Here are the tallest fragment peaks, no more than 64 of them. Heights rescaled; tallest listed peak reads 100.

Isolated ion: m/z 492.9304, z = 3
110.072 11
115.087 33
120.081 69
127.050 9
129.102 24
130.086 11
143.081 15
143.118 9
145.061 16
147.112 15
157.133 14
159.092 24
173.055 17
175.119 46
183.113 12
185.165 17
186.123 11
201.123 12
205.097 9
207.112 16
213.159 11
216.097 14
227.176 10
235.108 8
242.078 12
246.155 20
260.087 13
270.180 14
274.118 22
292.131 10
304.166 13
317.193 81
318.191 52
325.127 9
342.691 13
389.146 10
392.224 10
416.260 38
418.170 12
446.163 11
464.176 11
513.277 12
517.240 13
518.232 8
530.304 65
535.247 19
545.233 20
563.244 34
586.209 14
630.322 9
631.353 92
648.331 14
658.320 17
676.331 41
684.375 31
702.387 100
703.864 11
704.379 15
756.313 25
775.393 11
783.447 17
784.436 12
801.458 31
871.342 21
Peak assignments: 175.119: y1 | 246.155: y2 | 317.193: y3 | 416.260: y4 | 530.304: y5 | 631.353: y6 | 702.387: y7 | 801.458: y8 | 173.055: b2 | 260.087: b3 | 464.176: b5 | 563.244: b6 | 676.331: b7 | 775.393: b8 | 513.277: y5-NH3 | 684.375: y7-H2O | 342.691: y7-H2O++ | 783.447: y8-H2O | 784.436: y8-NH3 | 392.224: y8-H2O++ | 242.078: b3-H2O | 389.146: b4-H2O | 446.163: b5-H2O | 545.233: b6-H2O | 658.320: b7-H2O | 145.061: a2 | 535.247: a6 | 648.331: a7 | 115.087: int(AA-CO) | 143.081: int(AA) | 185.165: int(VL-CO) | 205.097: int(FG) | 207.112: int(SF-CO) | 213.159: int(VL) | 216.097: int(TN) | 235.108: int(SF) | 270.180: int(GVL) | 274.118: int(GSF-H2O) | 292.131: int(GSF) | 304.166: int(FGV) | 120.081: Imm-F
Sequence: N(+0.98)GSFGVLVATNVAAR
How sure: 99%
Close rivals: none in contention
Formula: C64H105N19O21
Monoisotopic mass: 1475.7732 Da
Error: -2.6 ppm
Matched intensity: 75%
Cleavages seen: 12 of 14
Protein: Nucleolar RNA helicase 2 (DDX21, Q9NR30)
Position in protein: 485-499
Species: Homo sapiens

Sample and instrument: Material from Homo sapiens was analysed. The sample: method: label-free. The proteins were cleaved with trypsin. Fragmentation | HCD.